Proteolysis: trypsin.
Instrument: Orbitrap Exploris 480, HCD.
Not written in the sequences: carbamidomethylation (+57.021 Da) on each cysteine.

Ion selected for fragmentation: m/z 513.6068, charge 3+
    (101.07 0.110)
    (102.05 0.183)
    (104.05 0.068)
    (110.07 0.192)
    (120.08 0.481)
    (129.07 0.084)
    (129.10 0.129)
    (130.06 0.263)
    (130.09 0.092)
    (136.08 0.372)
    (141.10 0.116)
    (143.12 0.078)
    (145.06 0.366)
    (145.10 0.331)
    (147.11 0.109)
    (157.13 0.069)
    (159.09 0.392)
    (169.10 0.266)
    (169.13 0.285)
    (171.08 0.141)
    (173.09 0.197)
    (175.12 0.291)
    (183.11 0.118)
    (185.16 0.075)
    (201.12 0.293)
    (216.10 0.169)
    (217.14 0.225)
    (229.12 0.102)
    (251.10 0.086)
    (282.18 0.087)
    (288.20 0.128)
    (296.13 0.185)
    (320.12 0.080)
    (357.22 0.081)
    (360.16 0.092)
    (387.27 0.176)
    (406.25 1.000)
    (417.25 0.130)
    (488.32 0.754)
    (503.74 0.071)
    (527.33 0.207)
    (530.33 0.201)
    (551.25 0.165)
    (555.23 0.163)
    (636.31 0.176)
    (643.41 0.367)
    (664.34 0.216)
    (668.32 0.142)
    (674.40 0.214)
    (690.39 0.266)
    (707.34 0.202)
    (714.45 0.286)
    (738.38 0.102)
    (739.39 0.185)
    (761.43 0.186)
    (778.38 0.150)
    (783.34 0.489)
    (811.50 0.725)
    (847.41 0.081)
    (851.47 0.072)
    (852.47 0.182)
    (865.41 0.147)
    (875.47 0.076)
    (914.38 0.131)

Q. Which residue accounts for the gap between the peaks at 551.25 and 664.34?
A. A difference of 113.09 is observed; it matches leucine or isoleucine (L/I), residue mass 113.08.

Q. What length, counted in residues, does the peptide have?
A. Residue count: 14.

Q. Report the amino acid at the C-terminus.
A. R = arginine.

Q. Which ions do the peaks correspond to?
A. 175.12 y1, 288.20 y2, 387.27 y3, 488.32 y4, 674.40 y5, 761.43 y6, 875.47 y7, 296.13 b3, 551.25 b6, 664.34 b7, 778.38 b8, 865.41 b9, 847.41 b9-H2O, 110.07 Imm-H, 159.09 Imm-W

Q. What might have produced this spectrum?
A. TGHPSALNSWTVLR 0.99
Probable second peptide in the scan: LMDIGCYR (2+), giving 360.16 b3, 555.23 y4, 668.32 y5, 783.34 y6, 914.38 y7